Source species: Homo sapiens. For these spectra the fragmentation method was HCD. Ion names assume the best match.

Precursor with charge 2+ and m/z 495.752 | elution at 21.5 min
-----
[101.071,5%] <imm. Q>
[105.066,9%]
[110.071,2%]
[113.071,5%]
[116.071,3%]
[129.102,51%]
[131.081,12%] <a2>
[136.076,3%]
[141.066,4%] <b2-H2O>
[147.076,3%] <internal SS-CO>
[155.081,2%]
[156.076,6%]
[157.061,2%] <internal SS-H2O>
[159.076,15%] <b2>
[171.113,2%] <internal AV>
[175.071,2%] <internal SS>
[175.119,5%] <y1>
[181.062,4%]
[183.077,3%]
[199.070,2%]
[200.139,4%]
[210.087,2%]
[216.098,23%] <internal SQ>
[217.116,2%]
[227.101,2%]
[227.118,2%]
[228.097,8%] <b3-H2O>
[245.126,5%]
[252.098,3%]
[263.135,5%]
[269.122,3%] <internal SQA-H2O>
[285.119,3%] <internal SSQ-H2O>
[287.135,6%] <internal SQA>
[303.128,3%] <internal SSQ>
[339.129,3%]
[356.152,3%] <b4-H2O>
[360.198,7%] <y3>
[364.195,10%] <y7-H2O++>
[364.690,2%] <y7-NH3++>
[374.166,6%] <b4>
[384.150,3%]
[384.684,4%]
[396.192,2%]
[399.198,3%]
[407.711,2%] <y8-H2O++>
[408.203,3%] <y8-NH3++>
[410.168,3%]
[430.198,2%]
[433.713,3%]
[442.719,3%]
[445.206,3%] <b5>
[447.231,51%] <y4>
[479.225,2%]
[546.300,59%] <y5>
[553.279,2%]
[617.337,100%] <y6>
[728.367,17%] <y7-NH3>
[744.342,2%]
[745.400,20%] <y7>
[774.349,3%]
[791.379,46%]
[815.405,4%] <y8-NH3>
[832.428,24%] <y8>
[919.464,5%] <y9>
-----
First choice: ASSQAVSNAR [near certain]
PTMs: none; Molecular formula: C38H67N15O16; Calculated mass: 989.4890 Da; Backbone bonds with an ion: 8 of 9; Protein match: Glyoxalase domain-containing protein 4 (GLOD4, Q9HC38); Residues: 107-116; Order not shown by the fragments: N8-A9